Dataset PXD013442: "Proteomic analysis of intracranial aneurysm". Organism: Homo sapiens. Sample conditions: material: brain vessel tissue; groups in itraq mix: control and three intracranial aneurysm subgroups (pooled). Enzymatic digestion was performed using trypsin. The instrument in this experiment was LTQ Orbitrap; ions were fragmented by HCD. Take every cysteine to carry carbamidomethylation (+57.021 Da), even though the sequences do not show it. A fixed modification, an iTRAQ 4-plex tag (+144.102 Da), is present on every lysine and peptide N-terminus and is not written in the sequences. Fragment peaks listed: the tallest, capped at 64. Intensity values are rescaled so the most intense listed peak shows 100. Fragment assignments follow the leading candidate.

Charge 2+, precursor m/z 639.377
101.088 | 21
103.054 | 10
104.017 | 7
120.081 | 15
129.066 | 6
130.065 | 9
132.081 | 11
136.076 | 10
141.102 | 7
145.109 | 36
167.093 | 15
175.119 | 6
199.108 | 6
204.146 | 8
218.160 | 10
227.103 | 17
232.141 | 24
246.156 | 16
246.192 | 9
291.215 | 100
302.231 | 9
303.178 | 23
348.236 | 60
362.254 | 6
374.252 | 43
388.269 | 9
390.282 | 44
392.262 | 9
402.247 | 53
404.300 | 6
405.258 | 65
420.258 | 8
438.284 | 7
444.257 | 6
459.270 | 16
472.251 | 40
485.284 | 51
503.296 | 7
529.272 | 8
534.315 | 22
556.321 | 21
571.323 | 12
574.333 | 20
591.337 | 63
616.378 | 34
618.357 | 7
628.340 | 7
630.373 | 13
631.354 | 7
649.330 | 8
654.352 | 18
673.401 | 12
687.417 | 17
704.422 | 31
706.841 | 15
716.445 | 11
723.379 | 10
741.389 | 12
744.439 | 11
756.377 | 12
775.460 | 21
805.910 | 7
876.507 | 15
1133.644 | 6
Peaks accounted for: [(175.119, "y1 +R"), (303.178, "y2 +Q"), (503.296, "y4 +LS"), (574.333, "y5 +A"), (687.417, "y6 +L"), (246.156, "b1 +T"), (444.257, "b3 +PT"), (591.337, "b4 +F"), (704.422, "b5 +L"), (775.460, "b6 +A"), (485.284, "y4-H2O"), (556.321, "y5-H2O"), (459.270, "y8-H2O 2+"), (218.160, "a1"), (630.373, "precursor-H2O 2+"), (120.081, "immonium F"), (145.109, "intact tag")]
Best match: TPTFLALSQR, 0.90
Mods: only the fixed ones | Elemental formula: C55[13C]3H96N15[15N]O16 | Calculated mass: 1276.7261 Da | Share of listed intensity explained: 30% | Cleavages seen: 7 of 9 | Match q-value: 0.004 | Residues whose order the peaks leave open: P2-T3, L7-S8